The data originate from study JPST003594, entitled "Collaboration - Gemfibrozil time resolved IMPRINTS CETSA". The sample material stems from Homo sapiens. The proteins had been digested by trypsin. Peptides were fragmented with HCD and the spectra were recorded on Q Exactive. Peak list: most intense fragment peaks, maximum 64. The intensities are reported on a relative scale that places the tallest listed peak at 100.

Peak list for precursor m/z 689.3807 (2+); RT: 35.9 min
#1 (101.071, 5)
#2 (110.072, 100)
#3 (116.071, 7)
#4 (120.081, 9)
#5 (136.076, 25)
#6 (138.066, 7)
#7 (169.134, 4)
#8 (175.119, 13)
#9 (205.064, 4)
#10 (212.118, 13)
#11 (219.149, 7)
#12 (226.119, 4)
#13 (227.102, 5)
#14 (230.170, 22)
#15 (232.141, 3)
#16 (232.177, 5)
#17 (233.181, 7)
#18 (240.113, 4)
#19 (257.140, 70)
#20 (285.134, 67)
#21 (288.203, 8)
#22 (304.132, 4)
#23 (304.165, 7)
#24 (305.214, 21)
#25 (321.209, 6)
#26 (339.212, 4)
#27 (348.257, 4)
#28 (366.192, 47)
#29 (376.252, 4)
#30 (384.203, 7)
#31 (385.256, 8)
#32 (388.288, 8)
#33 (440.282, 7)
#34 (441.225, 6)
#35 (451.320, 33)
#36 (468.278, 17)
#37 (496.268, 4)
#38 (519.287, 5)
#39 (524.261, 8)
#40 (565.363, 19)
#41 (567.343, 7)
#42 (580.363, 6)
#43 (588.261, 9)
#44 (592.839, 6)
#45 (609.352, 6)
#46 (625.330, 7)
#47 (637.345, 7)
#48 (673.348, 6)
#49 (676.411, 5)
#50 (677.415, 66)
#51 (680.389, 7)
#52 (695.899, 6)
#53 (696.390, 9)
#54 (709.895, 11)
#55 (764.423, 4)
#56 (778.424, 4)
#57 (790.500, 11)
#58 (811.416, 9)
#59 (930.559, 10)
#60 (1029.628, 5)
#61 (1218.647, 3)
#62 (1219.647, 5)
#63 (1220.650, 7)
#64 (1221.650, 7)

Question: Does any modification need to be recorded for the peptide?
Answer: Yes (oxidation on M5 and a TMTpro tag on K9).

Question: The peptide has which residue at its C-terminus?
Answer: K (lysine).

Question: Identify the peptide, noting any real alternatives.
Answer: HFVGM(+15.99)LPEK(+304.21)
Confidence in the match: very high, 99%
Next best: none close

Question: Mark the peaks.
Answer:
110.072: H immonium
257.140: a2
285.134: b2
677.415: y3
366.192: b3-H2O
451.320: y1
305.214: tag ion
790.500: y4
930.559: y6-CH4SO
120.081: F immonium
588.261: b5
524.261: b5-CH4SO
304.165: FVG internal
384.203: b3
637.345: b6-CH4SO
441.225: b4
580.363: y2
1029.628: y7-CH4SO
227.102: PE internal
205.064: GM(+15.99) internal
304.132: VGM(+15.99) internal

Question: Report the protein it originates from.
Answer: Destrin (DSTN, P60981), residues 70 to 78.